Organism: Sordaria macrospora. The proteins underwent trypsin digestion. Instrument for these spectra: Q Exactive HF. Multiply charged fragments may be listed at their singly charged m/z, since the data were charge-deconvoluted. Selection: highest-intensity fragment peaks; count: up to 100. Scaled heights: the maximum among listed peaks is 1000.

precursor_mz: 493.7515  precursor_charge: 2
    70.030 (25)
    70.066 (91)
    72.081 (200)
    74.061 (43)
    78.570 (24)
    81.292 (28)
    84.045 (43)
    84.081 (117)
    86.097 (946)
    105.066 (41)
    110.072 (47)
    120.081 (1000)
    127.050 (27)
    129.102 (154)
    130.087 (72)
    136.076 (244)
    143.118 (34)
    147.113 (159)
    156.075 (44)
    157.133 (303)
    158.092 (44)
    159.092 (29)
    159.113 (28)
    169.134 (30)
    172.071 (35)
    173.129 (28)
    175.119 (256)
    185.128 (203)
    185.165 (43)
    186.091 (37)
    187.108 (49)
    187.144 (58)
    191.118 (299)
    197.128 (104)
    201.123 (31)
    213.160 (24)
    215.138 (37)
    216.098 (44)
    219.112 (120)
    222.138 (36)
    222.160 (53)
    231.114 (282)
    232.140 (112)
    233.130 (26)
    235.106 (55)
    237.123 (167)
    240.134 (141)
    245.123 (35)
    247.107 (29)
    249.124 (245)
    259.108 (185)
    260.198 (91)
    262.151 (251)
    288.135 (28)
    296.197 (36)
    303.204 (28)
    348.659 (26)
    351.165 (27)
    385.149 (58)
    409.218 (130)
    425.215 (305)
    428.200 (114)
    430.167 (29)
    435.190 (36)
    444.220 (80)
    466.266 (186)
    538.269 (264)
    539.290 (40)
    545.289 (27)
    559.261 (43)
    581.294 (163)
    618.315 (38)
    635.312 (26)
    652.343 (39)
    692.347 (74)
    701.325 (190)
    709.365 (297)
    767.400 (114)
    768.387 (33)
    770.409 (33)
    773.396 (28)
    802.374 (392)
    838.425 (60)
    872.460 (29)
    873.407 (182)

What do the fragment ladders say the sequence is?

The neutral mass is 985.488 Da for the 2+ precursor at m/z 493.7515.

Start at 19.018 (water plus a proton) and follow the y series from the C-terminus:
y1 175.119: +156.101 = R
y2 262.151: +87.032 = S
y3 409.218: +147.067 = F
y4 538.269: +129.051 = E
y5 701.325: +163.056 = Y
y6 802.374: +101.049 = T
y7 873.407: +71.033 = A
What remains between the final y ion and the whole peptide (MH+)? 113.09 = L/I

We match the spectrum to LATYEFSR, calculated mass 985.487 Da. Caveat: nothing in these steps tells L from I.

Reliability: 99%
Ions assigned: 175.12: y1; 262.15: y2; 409.22: y3; 538.27: y4; 701.33: y5; 351.17: y5(2+); 802.37: y6; 873.41: y7; 185.13: b2; 158.09: y1-17; 245.12: y2-17; 428.20: y7-18(2+); 157.13: a2; 235.11: int. FS; 74.06: imm(T); 84.05: imm(E-18); 86.10: imm(L/I); 120.08: imm(F); 136.08: imm(Y)